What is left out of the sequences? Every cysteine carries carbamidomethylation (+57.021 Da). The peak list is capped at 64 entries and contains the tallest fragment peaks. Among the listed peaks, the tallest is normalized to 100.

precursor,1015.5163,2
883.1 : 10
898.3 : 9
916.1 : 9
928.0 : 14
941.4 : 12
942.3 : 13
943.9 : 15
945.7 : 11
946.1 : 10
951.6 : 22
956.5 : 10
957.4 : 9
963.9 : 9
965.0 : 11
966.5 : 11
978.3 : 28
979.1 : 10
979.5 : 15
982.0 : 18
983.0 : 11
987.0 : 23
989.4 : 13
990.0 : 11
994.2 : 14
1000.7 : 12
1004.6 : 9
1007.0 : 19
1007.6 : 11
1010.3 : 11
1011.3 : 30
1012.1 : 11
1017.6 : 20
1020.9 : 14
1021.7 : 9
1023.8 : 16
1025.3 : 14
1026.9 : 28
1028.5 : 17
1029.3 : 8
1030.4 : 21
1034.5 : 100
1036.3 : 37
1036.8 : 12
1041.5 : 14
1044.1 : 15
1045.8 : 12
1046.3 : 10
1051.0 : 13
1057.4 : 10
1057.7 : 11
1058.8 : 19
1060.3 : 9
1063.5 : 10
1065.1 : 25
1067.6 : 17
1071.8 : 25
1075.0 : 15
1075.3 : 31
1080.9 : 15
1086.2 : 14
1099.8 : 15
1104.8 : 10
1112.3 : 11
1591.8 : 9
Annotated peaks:
956.5,y8
Ranking: {"VVLQGFGNASTFAGEYLEK": 0.60}
Precursor neutral mass: 2029.018 Da

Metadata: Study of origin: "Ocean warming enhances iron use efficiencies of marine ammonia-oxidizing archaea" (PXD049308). Sample organism: Nitrosopumilus maritimus SCM1. Sample details: strain: SCM1; material: whole cells; medium: trace metal clean medium with 1 mM ammonia. The proteins were cleaved with trypsin. Measurements were performed with Orbitrap Fusion as the instrument. Fragment masses are of low resolution, good to about 0.5 m/z.